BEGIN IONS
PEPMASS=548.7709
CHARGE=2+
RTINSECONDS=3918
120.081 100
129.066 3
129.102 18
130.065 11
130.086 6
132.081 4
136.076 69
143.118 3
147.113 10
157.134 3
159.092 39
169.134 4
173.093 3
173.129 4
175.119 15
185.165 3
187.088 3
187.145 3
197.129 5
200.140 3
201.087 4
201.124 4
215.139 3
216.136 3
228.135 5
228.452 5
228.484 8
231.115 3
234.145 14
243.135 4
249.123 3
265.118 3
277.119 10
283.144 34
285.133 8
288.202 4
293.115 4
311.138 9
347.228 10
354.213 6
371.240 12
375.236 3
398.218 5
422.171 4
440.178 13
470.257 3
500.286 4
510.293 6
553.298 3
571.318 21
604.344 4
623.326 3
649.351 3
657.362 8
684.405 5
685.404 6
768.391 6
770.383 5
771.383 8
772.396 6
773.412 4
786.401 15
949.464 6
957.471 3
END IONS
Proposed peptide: FYEFYLSK (0.99)
Mods: none
Calculated monoisotopic mass: 1095.5277 Da
Explained intensity: 59%
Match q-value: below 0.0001
From protein: Zinc finger MYM-type protein 3 (ZMYM3, Q14202)
Position in protein: 1299-1306
Measured neutral mass: 1095.527 Da
Residues the ladder does not order: none
Identified fragments:
Imm-F: 120.081
y(1)-H2O: 129.102
y(1)-NH3: 130.086
Imm-Y: 136.076
y(1): 147.113
int(LS-CO): 173.129
int(LS): 201.124
y(2)-H2O: 216.136
y(2): 234.145
int(EF-CO): 249.123
int(YE-CO): 265.118
int(EF): 277.119
a(2): 283.144
int(YE): 293.115
b(2): 311.138
y(3): 347.228
b(3)-H2O: 422.171
b(3): 440.178
y(4): 510.293
y(5): 657.362
y(6)-H2O: 768.391
y(6): 786.401
y(7): 949.464
Apparently also in the isolation window: FHLATAEWIAEPVR (3+, m/z 547.29): y(1) 175.119, b(2) 285.133, y(3) 371.240, b(3) 398.218, y(5) 571.318, y(6) 684.405, b(7) 770.383

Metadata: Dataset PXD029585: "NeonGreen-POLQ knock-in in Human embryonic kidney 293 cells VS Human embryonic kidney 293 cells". Source species: Homo sapiens. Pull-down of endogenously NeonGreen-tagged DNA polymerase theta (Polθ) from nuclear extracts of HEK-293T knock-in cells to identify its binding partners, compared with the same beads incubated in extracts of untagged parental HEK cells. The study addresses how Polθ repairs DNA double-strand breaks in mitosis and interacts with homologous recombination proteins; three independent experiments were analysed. Recorded for this sample: strain: HEK-293T; material: nuclear extract; extract: mNeonGreen-Trap immunoprecipitation. The sample was digested using trypsin. For these measurements the instrument was Orbitrap Exploris 480 and fragmentation was done by HCD.